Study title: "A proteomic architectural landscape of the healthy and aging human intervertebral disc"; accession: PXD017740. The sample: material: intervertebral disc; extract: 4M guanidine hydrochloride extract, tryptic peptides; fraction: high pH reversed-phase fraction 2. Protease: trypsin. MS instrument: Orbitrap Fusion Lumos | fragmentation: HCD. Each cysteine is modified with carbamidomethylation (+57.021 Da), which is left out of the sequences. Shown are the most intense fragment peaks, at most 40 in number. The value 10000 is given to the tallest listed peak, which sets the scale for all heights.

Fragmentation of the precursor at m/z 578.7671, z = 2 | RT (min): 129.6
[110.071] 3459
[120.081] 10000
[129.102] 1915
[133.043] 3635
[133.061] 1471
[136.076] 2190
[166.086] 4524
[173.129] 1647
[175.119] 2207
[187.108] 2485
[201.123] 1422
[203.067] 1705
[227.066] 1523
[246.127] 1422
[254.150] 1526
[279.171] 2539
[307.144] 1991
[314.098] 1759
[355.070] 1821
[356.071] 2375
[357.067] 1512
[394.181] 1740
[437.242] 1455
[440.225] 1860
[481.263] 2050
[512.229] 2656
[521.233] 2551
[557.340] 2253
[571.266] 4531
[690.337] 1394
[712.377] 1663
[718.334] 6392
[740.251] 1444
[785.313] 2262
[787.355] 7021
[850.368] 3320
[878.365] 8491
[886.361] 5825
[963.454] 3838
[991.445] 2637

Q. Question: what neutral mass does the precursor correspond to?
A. In daltons, 1155.520, from (m/z − 1.00728) × 2.

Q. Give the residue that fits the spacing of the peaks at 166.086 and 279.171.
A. That is a gap of 113.085, so it matches leucine or isoleucine (L/I) (residue mass 113.084).

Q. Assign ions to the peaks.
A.
y1+ +F	166.086
y2+ +L	279.171
b4+	440.225
b5+ +M	571.266
b6+ +F	718.334
b7+ +C	878.365
b8+ +L	991.445
a6+	690.337
a7+	850.368
a8+	963.454
F immonium	120.081
C(cam) immonium	133.043

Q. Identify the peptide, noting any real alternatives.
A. ARPDMFCLF
Estimated probability: 0.99